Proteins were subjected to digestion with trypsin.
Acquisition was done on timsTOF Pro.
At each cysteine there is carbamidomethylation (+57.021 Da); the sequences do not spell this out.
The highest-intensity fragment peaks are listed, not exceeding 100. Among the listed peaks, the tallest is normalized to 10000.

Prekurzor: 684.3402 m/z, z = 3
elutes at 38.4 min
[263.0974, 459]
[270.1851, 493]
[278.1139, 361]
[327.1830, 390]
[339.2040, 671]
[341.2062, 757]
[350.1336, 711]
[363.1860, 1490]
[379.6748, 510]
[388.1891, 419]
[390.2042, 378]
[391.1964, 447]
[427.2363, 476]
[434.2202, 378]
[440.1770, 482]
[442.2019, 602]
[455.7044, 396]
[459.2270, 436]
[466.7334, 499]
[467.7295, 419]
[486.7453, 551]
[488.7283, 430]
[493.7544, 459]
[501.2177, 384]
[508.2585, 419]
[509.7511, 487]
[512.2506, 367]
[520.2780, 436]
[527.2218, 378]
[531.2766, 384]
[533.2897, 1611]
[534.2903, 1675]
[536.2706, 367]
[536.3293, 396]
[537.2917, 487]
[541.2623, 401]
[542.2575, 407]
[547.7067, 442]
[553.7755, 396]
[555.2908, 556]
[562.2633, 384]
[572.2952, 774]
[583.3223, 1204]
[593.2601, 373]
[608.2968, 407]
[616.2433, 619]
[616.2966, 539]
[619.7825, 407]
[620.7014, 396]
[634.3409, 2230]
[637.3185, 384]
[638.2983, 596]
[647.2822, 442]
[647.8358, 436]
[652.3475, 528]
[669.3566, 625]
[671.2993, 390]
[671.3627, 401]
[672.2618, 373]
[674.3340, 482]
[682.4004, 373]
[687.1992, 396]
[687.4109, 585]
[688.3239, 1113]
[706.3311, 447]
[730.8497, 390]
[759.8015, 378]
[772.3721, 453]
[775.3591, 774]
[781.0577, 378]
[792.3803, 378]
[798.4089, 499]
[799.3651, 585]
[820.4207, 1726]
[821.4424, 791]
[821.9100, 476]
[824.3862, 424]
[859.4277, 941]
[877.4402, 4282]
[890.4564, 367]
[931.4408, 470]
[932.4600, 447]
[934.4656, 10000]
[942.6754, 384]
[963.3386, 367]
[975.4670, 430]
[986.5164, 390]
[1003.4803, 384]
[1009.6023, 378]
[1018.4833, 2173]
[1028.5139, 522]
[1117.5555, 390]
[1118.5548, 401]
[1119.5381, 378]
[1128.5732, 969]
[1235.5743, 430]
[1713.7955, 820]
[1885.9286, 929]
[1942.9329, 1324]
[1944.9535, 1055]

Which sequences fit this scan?
DKPLQSFDSVGGWTGITDK [99%]

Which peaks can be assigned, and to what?
339.2040: internal-PLQ | 350.1336: internal-SFD | 363.1860: y3 | 459.2270: y9-NH3^2+ | 467.7295: y9^2+ | 508.2585: y10-H2O^2+ | 509.7511: b9^2+ | 533.2897: y5 | 616.2966: b12^2+ | 634.3409: y6 | 669.3566: b6 | 798.4089: b7-H2O | 799.3651: y15^2+ | 820.4207: y7 | 859.4277: y8-H2O | 877.4402: y8 | 931.4408: b8 | 934.4656: y9 | 1018.4833: b9 | 1117.5555: b10 | 1118.5548: b10 isotope | 1235.5743: y12